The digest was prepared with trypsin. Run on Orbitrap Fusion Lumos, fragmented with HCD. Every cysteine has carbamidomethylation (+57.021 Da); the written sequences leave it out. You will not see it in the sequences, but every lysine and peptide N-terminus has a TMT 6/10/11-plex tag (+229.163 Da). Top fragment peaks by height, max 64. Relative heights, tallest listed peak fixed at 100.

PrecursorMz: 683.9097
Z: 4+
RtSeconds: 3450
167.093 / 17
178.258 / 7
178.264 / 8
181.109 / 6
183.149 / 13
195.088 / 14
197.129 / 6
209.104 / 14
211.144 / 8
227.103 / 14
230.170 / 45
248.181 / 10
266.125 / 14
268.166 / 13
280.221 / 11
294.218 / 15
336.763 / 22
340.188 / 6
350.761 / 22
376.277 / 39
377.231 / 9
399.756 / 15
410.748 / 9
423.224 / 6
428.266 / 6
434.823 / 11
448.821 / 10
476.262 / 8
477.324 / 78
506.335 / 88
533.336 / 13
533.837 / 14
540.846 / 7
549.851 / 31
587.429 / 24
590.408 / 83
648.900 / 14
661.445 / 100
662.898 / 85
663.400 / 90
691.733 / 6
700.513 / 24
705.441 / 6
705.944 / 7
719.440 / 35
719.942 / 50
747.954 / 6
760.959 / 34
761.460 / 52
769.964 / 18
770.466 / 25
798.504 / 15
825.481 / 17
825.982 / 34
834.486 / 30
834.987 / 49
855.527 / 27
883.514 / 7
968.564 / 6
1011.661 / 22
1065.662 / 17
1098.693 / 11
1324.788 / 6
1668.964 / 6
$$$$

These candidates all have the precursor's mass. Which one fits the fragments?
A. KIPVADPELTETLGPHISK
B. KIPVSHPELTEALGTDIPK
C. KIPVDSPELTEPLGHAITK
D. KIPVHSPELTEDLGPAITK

Option C, KIPVDSPELTEPLGHAITK. How many b and y ions match? 7 for A, 6 for B, 24 for C and 9 for D.

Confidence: 99%
Fragment matches: {"int. GH-CO": 167.093, "int. HA-CO": 181.109, "int. IP-CO": 183.149, "int. GH": 195.088, "int. PV": 197.129, "int. HA": 209.104, "int. IP": 211.144, "int. PE": 227.103, "whole tag": 230.170, "int. GHA": 266.125, "int. PLG": 268.166, "b1^2+": 294.218, "int. PEL": 340.188, "b2^2+": 350.761, "y1": 376.277, "y5^2+": 399.756, "y6^2+": 428.266, "b4^2+": 448.821, "int. PLGHA": 476.262, "y2": 477.324, "b5^2+": 506.335, "y8^2+": 533.336, "y8^2+ isotope": 533.837, "b6-H2O^2+": 540.846, "b6^2+": 549.851, "b1": 587.429, "y3": 590.408, "y4": 661.445, "b8^2+": 662.898, "b8^2+ isotope": 663.400, "b2": 700.513, "b9^2+": 719.440, "b9^2+ isotope": 719.942, "b10-H2O^2+": 760.959, "b10-H2O^2+ isotope": 761.460, "b10^2+": 769.964, "b10^2+ isotope": 770.466, "y5": 798.504, "b11-H2O^2+": 825.481, "b11^2+": 834.486, "b11^2+ isotope": 834.987, "y6": 855.527, "b5": 1011.661, "y8": 1065.662, "b6": 1098.693, "b8": 1324.788}